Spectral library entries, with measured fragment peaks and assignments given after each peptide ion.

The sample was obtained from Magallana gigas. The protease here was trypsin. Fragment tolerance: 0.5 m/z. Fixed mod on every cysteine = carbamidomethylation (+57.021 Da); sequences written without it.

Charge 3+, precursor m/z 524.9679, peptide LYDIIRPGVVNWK
249.2 99 a2
250.1 15
277.2 65 b2
350.4 15
387.9 44 b6++
392.1 25 b3
400.4 14
477.3 11
478.4 43 y8++
489.3 12
490.2 10
498.4 13
504.2 13
505.2 19
506.3 10
507.2 10
534.9 104 y9++
591.6 97 y10++
624.3 16
649.0 999 y11++
649.9 138
730.6 97 y12++
731.4 24
735.7 11
799.4 31 y7
ID confidence: secure

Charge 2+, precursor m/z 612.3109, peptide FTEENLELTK
176.2 51
221.2 126 a2
231.2 70
248.3 46 y2
249.2 141 b2
360.3 64 b3-H2O
361.3 119 y3
373.3 57
430.4 37
479.5 41
488.5 62
490.3 246 y4
491.4 67 y4 M+1
507.3 89 b4
538.9 110 y9++
540.0 91
540.8 38
560.0 64
575.1 48
579.7 48
583.4 73
586.0 81
593.5 42
594.4 179
595.4 41
597.2 66
599.9 96
601.0 97
602.2 57
603.3 999
604.0 727
605.5 62
642.4 50
657.4 77
674.2 36
690.5 47
710.4 201
716.5 50
717.4 249 y6
718.4 97 y6 M+1
725.1 37
734.4 66 b6
752.5 42
767.7 45
781.1 36
805.2 47
818.2 68
823.8 42
846.5 322 y7
847.5 137 y7 M+1
850.4 71
863.4 46 b7
957.5 35 y8-H2O
958.6 42
965.5 42
966.4 40
975.5 700 y8
976.5 332
977.5 37
1008.6 51
1059.5 51
1060.5 37
1076.5 122 y9
1077.6 95 b9
ID confidence: secure

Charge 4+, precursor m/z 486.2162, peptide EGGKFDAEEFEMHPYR
201.1 23
249.2 51
277.2 23
284.3 53
327.3 83
328.2 22
344.4 124
352.4 88 y5++
354.3 88
355.3 28
364.4 72
369.4 73
370.4 104 y8+++
394.8 32
397.4 177
399.7 58
400.3 29
407.5 102
408.9 361 b8-H2O++
413.4 134 y9+++
417.0 193 y6++
431.1 36
435.3 88 y3
436.5 29 y3 M+1
437.1 78
437.7 22
459.0 23
463.4 24
464.5 110
468.4 68
469.2 33
471.3 23
473.1 304 b9-H2O++
473.9 137
477.5 999
490.5 143 y7++
501.4 26
517.3 28
518.7 59
524.3 48
545.9 94 y8-H2O++
546.9 57
555.0 987 y8++
555.8 194
572.3 38 y4
591.1 131
591.9 27
610.4 69
611.4 25
616.3 153 b6-H2O
617.3 48
619.5 282 y9++
620.3 80
628.6 26
643.2 66
654.9 35 y10++
687.4 184 b7-H2O
688.3 75
703.4 32
730.5 42
731.6 30
816.4 95 b8-H2O
817.4 33 b8-H2O M+1
945.5 36
ID confidence: secure